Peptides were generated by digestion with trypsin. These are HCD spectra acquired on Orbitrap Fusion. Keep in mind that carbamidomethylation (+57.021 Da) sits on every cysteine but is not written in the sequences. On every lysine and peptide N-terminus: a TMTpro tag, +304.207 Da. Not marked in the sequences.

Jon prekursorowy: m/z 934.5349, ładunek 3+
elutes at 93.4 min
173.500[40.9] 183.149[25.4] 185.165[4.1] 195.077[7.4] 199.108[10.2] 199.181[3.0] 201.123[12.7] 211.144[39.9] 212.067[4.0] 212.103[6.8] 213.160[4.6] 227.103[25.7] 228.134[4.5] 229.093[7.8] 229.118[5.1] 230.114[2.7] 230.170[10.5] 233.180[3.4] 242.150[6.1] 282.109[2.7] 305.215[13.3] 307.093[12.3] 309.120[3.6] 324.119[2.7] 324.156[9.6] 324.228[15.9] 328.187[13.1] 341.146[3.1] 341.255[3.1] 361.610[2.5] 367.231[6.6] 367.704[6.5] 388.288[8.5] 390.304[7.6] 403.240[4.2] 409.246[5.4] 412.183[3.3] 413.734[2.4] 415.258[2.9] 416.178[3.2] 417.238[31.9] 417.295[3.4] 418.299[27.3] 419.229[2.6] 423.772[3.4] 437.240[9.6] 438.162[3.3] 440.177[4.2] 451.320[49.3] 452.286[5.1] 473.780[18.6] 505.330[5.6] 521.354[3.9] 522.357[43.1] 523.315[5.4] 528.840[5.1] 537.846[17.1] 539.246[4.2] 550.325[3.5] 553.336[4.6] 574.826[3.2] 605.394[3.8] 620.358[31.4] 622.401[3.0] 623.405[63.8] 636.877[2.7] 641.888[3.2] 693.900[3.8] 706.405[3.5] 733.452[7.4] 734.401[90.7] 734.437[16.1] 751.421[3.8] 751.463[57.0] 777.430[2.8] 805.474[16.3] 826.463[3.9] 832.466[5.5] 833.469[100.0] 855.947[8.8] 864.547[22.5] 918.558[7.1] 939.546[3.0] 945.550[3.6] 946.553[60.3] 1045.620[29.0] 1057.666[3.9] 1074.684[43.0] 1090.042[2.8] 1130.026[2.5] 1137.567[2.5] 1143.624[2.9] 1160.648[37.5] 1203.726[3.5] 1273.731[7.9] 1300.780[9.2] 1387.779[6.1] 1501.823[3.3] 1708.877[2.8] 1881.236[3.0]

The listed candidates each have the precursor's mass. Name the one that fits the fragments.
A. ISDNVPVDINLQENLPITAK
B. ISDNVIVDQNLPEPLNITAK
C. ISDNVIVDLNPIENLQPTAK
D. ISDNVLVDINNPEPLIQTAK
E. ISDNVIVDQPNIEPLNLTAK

D (ISDNVLVDINNPEPLIQTAK).

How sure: very strong
Fragment ions: {"y1": 451.32, "y2": 522.36, "y3": 623.41, "y4": 751.46, "y5": 864.55, "y7": 1074.68, "y7++": 537.85, "y8": 1203.73, "y9": 1300.78, "b1": 418.30, "b2": 505.33, "b3": 620.36, "b4": 734.40, "b5": 833.47, "b6": 946.55, "b7": 1045.62, "b8": 1160.65, "b9": 1273.73, "b10": 1387.78, "b11": 1501.82, "y3-H2O": 605.39, "y4-H2O": 733.45, "y4-NH3": 734.44, "y4-H2O++": 367.23, "y5-H2O++": 423.77, "y7-NH3": 1057.67, "y7-H2O++": 528.84, "y9-H2O++": 641.89, "b8-NH3": 1143.62, "a1": 390.30, "a4": 706.41, "a5": 805.47, "a6": 918.56, "internal-PL-CO": 183.15, "internal-VL-CO": 185.17, "internal-PE-CO": 199.11, "internal-DI-CO": 201.12, "internal-PL": 211.14, "internal-NP": 212.10, "internal-VL": 213.16, "internal-PE": 227.10, "internal-IN": 228.13, "internal-NN": 229.09, "internal-DI": 229.12, "internal-QT": 230.11, "internal-IQ": 242.15, "internal-PEP": 324.16, "internal-PLI": 324.23, "internal-LVD": 328.19, "internal-NPE": 341.15, "internal-SDNV": 416.18, "internal-PEPL": 437.24, "internal-PLIQ": 452.29, "internal-PEPLI": 550.33, "internal-PLIQT": 553.34, "intact tag": 305.22}